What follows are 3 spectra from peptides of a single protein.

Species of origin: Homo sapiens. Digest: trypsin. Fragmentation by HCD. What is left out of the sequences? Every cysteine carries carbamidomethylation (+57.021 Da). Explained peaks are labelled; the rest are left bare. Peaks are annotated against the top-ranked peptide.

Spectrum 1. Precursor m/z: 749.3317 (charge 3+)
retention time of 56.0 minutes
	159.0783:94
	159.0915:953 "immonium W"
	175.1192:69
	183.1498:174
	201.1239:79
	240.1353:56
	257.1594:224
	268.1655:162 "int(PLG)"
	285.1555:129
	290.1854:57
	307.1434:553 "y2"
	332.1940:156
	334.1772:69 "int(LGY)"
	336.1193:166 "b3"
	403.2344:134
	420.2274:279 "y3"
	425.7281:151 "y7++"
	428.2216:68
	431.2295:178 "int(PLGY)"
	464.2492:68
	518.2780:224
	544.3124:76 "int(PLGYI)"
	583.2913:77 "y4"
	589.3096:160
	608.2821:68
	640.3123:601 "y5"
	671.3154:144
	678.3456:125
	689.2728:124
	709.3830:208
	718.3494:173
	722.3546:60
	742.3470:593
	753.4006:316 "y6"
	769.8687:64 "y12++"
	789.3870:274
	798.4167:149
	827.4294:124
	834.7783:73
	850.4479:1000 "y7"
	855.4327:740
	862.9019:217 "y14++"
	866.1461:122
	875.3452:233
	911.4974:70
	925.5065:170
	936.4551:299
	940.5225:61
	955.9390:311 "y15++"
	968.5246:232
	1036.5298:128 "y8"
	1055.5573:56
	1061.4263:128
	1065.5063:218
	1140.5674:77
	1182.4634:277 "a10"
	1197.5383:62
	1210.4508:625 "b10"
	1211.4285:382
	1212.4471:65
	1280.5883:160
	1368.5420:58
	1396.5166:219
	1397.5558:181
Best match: DGYWADRGCEWPLGYICK 99%

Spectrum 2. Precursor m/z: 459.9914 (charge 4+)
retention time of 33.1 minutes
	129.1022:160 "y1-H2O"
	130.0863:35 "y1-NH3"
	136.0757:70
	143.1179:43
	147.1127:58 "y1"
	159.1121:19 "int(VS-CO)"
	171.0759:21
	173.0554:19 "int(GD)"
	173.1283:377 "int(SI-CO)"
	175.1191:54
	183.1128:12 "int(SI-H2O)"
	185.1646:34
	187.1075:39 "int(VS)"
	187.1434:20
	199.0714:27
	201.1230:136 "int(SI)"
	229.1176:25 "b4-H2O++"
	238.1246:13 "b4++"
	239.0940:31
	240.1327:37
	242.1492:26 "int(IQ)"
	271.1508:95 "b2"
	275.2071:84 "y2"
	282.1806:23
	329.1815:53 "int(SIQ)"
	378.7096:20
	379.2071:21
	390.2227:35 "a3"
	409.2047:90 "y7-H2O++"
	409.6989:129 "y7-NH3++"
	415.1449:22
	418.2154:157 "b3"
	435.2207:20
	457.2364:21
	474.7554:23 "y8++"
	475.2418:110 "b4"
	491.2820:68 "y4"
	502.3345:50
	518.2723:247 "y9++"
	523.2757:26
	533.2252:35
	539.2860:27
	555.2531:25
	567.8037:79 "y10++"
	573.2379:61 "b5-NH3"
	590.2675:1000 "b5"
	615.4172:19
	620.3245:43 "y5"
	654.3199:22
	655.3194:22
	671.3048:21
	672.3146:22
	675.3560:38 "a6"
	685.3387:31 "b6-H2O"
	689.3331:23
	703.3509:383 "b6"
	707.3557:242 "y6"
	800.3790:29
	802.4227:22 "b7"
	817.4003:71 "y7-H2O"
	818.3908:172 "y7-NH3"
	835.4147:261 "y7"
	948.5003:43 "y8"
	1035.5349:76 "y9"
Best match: RNFGDLVSIQSESEKK 99%

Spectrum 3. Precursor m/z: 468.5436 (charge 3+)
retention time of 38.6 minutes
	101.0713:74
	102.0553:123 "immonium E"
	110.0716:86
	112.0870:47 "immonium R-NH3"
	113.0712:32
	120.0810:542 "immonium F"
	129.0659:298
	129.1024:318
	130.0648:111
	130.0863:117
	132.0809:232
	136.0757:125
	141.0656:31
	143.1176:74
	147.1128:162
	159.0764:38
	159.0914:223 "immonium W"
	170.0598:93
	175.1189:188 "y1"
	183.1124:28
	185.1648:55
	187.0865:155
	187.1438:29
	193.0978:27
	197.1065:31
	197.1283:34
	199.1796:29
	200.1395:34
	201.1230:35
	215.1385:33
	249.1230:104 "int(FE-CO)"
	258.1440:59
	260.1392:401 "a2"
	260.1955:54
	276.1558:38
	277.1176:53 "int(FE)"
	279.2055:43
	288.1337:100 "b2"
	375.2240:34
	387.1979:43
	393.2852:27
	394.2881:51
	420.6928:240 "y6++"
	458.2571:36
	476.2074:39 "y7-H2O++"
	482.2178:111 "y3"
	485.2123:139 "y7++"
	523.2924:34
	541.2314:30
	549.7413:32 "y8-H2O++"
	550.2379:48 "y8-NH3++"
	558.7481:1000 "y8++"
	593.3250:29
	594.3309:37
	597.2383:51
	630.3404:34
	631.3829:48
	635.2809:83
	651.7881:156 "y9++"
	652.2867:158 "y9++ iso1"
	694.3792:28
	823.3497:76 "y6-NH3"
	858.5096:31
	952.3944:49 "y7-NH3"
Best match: TWFESRDFCR 99%

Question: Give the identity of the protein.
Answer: Macrophage mannose receptor 1 (MRC1, P22897).

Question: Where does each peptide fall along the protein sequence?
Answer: DGYWADRGCEWPLGYICK (470-487), TWFESRDFCR (672-681), RNFGDLVSIQSESEKK (830-845).

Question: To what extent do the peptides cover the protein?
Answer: Covered: 44 of 1456 residues = 3%.